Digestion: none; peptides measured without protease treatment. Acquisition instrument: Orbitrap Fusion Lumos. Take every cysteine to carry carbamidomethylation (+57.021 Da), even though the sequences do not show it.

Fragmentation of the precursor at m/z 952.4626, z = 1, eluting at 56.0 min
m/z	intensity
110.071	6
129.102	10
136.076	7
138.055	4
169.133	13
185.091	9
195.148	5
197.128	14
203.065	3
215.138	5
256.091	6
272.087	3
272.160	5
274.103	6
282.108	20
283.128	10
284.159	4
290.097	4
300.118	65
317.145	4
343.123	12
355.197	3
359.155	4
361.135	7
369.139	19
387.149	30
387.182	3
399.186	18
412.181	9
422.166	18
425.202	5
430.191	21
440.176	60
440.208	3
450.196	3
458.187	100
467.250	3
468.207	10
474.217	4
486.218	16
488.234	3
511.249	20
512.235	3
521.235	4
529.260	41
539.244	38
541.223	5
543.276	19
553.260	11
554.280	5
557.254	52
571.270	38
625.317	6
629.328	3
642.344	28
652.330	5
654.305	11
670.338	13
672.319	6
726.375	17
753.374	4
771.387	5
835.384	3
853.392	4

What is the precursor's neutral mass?
M = (m/z − 1.00728) × 1 = 951.455 Da.

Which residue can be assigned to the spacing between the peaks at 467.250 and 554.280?
They sit 87.030 apart, and that matches serine (S) (residue mass 87.032).

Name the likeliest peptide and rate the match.
VPSDSAITY
Assignment confidence: 0.99

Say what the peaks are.
136.08	Imm-Y
169.13	a2+
197.13	b2+
256.09	int(DSA-H2O)
272.09	int(SDS-H2O)
272.16	int(SAI)
274.10	int(DSA)
282.11	int(PSD-H2O)
283.13	y2+
284.16	b3+
290.10	int(SDS)
300.12	int(PSD)
361.14	int(SDSA)
387.15	int(PSDS)
399.19	b4+
458.19	int(PSDSA)
467.25	y4+
468.21	b5-H2O+
486.22	b5+
529.26	a6+
539.24	b6-H2O+
554.28	y5+
557.25	b6+
571.27	int(PSDSAI)
642.34	a7+
652.33	b7-H2O+
670.34	b7+
753.37	b8-H2O+
771.39	b8+
835.38	y8-H2O+
853.39	y8+

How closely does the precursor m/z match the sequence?
We calculate m/z 952.4622, so the error is +0.4 ppm.

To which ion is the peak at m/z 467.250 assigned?
mz=467.250; ion=y4+; description=the last 4 residues (AITY), charge 1+